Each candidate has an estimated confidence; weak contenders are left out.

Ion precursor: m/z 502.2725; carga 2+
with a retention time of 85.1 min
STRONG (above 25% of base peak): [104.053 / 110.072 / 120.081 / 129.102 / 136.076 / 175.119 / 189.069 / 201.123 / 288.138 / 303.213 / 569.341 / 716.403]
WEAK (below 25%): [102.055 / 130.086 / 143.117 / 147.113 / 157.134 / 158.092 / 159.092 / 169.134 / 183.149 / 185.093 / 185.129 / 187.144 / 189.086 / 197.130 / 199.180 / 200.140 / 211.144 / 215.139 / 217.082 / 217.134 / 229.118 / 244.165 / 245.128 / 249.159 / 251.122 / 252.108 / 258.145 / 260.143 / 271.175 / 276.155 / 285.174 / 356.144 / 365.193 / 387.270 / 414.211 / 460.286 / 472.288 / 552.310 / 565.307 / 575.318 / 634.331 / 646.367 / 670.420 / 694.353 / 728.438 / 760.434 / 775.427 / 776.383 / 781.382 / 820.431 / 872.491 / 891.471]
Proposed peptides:
1. MGVFPPISR [99%]
Elemental formula: C46H74N12O11S
Theoretical neutral mass: 1002.5321 Da
Share of listed intensity explained: 47%
Backbone bonds with an ion: 6 of 8
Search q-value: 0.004
From protein: Nuclear pore complex protein Nup155 (NUP155, O75694)
Protein positions: 106-114
Order not shown by the fragments: P6-S8
Fragment matches: 104.053: imm. M, 120.081: imm. F, 158.092: y_1-NH3, 175.119: y_1, 183.149: internal PI-CO, 189.069: b_2, 201.123: internal IS, 211.144: internal PI, 217.134: internal FP-CO, 245.128: internal FP, 260.143: a_3, 285.174: y_5(2+), 288.138: b_3, 472.288: y_4, 552.310: y_5-NH3, 569.341: y_5, 716.403: y_6, 872.491: y_8

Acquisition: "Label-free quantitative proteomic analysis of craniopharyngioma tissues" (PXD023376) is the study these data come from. Species of origin: Homo sapiens. Recorded for this sample: material: tumor tissue; clinical group: adamantinomatous craniopharyngioma. The peptides result from digestion with trypsin. The instrument in this experiment was Q Exactive Plus; ions were fragmented by HCD.